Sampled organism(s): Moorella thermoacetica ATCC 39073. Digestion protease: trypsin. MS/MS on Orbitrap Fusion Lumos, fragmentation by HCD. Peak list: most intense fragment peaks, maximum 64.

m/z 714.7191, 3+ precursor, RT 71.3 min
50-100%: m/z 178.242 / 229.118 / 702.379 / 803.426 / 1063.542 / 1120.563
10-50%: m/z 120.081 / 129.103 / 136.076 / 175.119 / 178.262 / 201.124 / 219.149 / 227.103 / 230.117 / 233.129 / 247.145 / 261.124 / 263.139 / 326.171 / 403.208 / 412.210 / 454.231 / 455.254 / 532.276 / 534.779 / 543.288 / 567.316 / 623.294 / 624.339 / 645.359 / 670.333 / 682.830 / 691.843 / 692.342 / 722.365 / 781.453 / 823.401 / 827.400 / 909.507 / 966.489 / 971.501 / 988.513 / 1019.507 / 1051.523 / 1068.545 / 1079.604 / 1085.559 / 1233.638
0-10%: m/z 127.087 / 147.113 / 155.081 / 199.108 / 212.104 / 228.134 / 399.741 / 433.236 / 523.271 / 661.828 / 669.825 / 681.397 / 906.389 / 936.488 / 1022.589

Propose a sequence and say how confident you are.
{"VEVKPEVQLGPYTGLEVER": 0.99}

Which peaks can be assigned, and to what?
{"y9": 1063.542, "y10": 1120.563, "y7": 803.426, "y6": 702.379, "b2": 229.118, "y8": 966.489, "y4": 532.276, "a2": 201.124, "b8": 909.507, "y1": 175.119, "b8(2+)": 455.254, "imm. Y": 136.076, "int PY-CO": 233.129, "y11": 1233.638, "int PEV": 326.171, "b7": 781.453, "int PE": 227.103, "b10": 1079.604, "int PY": 261.124, "int PEVQ": 454.231, "int PEVQL": 567.316, "y5": 645.359, "int PEVQLG": 624.339, "b9": 1022.589, "y9-H2O(2+)": 523.271, "int GP": 155.081, "int PE-CO": 199.108, "int VQ": 228.134, "int GP-CO": 127.087}